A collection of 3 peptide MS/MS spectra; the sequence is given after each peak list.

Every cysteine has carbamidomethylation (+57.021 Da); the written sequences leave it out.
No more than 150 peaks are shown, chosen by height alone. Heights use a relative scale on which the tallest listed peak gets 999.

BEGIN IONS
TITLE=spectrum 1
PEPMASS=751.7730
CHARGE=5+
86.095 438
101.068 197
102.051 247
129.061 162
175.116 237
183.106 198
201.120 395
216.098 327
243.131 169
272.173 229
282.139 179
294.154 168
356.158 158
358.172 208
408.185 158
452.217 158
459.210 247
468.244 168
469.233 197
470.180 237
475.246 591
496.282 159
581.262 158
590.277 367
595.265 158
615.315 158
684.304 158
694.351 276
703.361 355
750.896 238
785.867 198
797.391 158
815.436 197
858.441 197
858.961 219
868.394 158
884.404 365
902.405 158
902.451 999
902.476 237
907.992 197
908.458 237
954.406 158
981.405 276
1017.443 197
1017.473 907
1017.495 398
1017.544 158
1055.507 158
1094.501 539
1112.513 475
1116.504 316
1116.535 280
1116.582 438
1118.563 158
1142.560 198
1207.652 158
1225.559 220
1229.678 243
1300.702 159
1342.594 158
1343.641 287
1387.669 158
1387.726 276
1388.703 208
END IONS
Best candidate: EVAETSMHNLLETDIEQVSQLSALVDAQLDYHR [90%]
PTMs: none
Molecular formula: C160H256N44O58S
Precursor mass error: +3.5 ppm
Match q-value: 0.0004
Organism: Homo sapiens
Marked peaks: L/I immonium = 86.10 | y1+ = 175.12 | a2+ = 201.12 | internal SQ = 216.10 | internal LETD = 459.21 | internal SMHN = 470.18 | y3+ = 475.25 | y4+ = 590.28 | y10++ = 615.32 | y12++ = 694.35 | y5+ = 703.36 | b14++ = 785.87 | y15++ = 858.44 | y7+ = 902.45 | y16++ = 907.99 | b9-H2O+ = 981.41 | y8+ = 1017.47 | b19-NH3++ = 1055.51 | b10-H2O+ = 1094.50 | b10+ = 1112.51 | y9+ = 1116.54 | y12+ = 1387.67

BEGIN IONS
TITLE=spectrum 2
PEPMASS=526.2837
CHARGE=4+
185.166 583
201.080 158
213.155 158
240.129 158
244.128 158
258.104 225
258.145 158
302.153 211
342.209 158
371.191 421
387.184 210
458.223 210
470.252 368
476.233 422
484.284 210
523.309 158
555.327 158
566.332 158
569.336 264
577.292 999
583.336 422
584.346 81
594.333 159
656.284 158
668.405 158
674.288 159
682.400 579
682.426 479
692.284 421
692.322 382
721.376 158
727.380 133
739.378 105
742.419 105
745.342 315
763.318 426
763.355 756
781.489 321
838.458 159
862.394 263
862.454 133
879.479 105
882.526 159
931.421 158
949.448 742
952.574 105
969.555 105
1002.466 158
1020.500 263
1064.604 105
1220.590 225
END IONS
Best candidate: LVLEQVVTSIASVADTAEEK [99%]
PTMs: none
Molecular formula: C91H156N22O34
Precursor mass error: -4.6 ppm
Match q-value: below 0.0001
Organism: Homo sapiens
Marked peaks: a2+ = 185.17 | y2-H2O+ = 258.15 | internal LEQ = 371.19 | y3-H2O+ = 387.18 | y4-H2O+ = 458.22 | y4+ = 476.23 | b5-NH3+ = 566.33 | y5+ = 577.29 | b5+ = 583.34 | y6-H2O+ = 674.29 | b6+ = 682.43 | y6+ = 692.32 | y7-H2O+ = 745.34 | y7+ = 763.36 | b7+ = 781.49 | b8+ = 882.53 | y9-H2O+ = 931.42 | y9+ = 949.45 | b9+ = 969.56 | y10-H2O+ = 1002.47 | y10+ = 1020.50 | y12+ = 1220.59

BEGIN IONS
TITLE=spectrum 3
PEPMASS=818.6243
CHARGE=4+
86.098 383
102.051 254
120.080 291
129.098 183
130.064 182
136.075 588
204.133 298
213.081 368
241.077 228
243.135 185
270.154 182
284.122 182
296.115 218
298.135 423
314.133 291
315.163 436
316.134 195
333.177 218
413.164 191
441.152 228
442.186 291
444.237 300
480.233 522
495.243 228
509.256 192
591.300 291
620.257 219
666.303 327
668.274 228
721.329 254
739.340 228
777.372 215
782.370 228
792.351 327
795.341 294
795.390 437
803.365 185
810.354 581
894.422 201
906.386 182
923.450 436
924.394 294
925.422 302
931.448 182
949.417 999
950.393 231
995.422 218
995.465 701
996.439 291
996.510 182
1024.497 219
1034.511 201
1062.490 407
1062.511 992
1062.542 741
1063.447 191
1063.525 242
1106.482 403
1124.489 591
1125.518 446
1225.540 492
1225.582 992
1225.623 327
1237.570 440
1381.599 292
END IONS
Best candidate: KSDLFQDDLYPDTAGPEAALEAEEWFEGK [90%]
PTMs: none
Molecular formula: C147H211N33O52
Precursor mass error: -6.1 ppm
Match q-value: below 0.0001
Organism: Homo sapiens
Marked peaks: L/I immonium = 86.10 | F immonium = 120.08 | Y immonium = 136.08 | y2+ = 204.13 | internal GPE = 284.12 | b3-NH3+ = 314.13 | y3-H2O+ = 315.16 | y3+ = 333.18 | b4+ = 444.24 | y14++ = 803.37 | y7-H2O+ = 906.39 | y7+ = 924.39 | b8+ = 949.42 | y8+ = 995.47 | a9+ = 1034.51 | b9+ = 1062.51 | y9-H2O+ = 1106.48 | y9+ = 1124.49 | b10+ = 1225.58 | y10+ = 1237.57

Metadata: The biological material was derived from Homo sapiens. Shotgun proteome profiling of a human induced pluripotent stem cell line using a long monolithic silica C18 column without prefractionation. Replicate injections were measured to build a protein database; no experimental comparison is designed. Tryptic peptides from 4 µg cell lysate, injected onto 2 m monolithic silica C18 capillary column (100 µm i.d.), 8 h gradient at 500 nL/min, TripleTOF 5600. Digestion protease: trypsin. Run on TripleTOF 5600.